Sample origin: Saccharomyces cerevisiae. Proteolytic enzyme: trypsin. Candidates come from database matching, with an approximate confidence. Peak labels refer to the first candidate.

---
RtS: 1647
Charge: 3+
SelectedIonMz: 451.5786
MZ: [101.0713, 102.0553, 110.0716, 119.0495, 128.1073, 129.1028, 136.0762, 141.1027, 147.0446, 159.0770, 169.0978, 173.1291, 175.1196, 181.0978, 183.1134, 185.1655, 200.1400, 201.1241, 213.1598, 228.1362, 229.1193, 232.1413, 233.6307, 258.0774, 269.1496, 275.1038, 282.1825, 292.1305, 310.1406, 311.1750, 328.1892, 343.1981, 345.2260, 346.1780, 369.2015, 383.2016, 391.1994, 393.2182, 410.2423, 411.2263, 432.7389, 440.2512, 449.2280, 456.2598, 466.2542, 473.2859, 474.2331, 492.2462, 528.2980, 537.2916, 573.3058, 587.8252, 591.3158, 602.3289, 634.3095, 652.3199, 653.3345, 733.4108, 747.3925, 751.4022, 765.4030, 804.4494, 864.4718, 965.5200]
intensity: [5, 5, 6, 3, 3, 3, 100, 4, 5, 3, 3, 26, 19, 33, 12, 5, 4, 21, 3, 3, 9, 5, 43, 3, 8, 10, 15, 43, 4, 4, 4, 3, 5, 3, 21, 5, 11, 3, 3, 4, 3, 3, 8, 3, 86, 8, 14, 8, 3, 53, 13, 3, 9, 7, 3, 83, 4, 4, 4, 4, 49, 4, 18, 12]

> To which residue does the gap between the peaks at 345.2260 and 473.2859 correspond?
A residue mass of 128.0586, that of glutamine (Q), matches the observed gap of 128.0599.

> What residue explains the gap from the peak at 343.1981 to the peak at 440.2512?
The step is 97.0531; proline (P) has residue mass 97.0528 and matches it.

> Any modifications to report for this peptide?
No reportable modification.

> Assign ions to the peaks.
175.1196 -> y1 +R | 232.1413 -> y2 +G | 345.2260 -> y3 +L | 473.2859 -> y4 +Q | 602.3289 -> y5 +E | 343.1981 -> b3 +KVD | 440.2512 -> b4 +P | 751.4022 -> b7 +PDV | 456.2598 -> y4-NH3 | 101.0713 -> imm Q | 102.0553 -> imm E

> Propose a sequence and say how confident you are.
KVDPPDVEQLGR (99%)

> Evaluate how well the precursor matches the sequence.
Error in ppm: +3.2 (calculated m/z 451.5771).

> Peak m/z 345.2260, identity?
The ion y3 gives the peak at m/z 345.2260; it corresponds to the last 3 residues (LGR), charge 1+.